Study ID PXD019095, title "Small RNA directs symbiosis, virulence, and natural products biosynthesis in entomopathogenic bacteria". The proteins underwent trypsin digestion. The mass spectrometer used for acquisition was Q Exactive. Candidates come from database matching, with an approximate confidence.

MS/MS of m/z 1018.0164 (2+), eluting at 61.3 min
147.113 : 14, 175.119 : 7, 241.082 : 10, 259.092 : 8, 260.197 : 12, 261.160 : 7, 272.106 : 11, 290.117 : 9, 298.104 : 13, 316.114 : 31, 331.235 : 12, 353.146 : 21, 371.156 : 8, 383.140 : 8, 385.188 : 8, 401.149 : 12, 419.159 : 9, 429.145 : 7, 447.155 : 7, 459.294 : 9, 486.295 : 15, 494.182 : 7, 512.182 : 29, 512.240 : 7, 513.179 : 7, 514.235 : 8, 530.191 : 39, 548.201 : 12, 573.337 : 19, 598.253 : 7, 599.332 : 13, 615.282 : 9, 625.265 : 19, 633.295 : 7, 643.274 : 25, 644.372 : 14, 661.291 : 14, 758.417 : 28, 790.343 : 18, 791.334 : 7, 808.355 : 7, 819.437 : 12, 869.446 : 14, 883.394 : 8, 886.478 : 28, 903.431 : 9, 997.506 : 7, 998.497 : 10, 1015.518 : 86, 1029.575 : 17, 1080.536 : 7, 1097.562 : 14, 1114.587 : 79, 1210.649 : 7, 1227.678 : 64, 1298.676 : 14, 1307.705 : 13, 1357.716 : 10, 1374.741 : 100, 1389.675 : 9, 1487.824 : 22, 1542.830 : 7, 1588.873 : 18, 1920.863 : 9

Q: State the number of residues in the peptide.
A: A total of 18 residues.

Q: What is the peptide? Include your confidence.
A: EEGMTIFLVEQNANQALK
ID confidence: firm, 99%

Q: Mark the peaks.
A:
mz,ion
147.113,y1+
260.197,y2+
331.235,y3+
459.294,y4+
573.337,y5+
644.372,y6+
758.417,y7+
886.478,y8+
1015.518,y9+
1114.587,y10+
1227.678,y11+
1374.741,y12+
1487.824,y13+
1588.873,y14+
259.092,b2+
316.114,b3+
447.155,b4+
548.201,b5+
661.291,b6+
808.355,b7+
869.446,y8-NH3+
997.506,y9-H2O+
998.497,y9-NH3+
1097.562,y10-NH3+
1210.649,y11-NH3+
1357.716,y12-NH3+
241.082,b2-H2O+
298.104,b3-H2O+
429.145,b4-H2O+
530.191,b5-H2O+
643.274,b6-H2O+
790.343,b7-H2O+
903.431,b8-H2O+
419.159,a4+
633.295,a6+
261.160,IF internal
272.106,GMT-H2O internal
290.117,GMT internal
385.188,ANQA internal
791.334,b7-H2O+ isotope

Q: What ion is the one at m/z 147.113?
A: m/z 147.113 corresponds to y1+, i.e. the last residue (K), charge 1+.

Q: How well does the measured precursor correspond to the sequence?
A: Calculation gives m/z 1018.0119, hence an error of +4.4 ppm.